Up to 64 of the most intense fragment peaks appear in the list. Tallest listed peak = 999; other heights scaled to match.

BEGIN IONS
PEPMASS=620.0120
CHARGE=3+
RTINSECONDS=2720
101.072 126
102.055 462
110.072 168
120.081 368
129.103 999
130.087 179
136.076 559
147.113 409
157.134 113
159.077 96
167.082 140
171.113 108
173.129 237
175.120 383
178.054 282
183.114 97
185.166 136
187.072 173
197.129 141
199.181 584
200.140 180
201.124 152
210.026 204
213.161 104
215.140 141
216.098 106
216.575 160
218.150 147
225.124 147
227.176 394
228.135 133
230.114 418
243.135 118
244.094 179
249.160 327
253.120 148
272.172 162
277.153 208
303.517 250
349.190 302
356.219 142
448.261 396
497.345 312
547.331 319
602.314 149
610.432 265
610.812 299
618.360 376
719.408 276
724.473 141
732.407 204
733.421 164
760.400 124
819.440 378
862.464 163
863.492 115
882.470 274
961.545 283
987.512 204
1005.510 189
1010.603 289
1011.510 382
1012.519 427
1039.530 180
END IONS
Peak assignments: 147.11: y1 +K, 218.15: y2 +A, 349.19: y3 +M, 448.26: y4 +V, 547.33: y5 +V, 618.36: y6 +A, 732.41: y7 +N, 819.44: y8 +S, 1005.51: y10 +GE, 497.35: b5, 610.43: b6 +I, 724.47: b7 +N, 129.10: y1-H2O, 130.09: y1-NH3, 200.14: y2-H2O, 201.12: y2-NH3, 102.06: immonium E
Ranking:
  KVGIVINEGESNAVVMAK: 0.99
Mods: none | Monoisotopic mass: 1857.0030 Da | Error: +6.0 ppm | Share of listed intensity explained: 34% | Cleavages seen: 12 of 17 | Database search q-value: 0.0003 | From protein: ABC transporter substrate-binding protein (KB449_26775, A0ABT6TNZ4) | Residues: 192-209 | Stretches of unproven order: K1-V5, G9-E10

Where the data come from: organism=Cohnella sp. Experimental condition: strain: 56 VKM B-36720; genome: JAZDQE000000000; material: culture supernatant (secretome); extract: in-gel tryptic digest. enzyme=trypsin. Instrument: Q Exactive HF, HCD.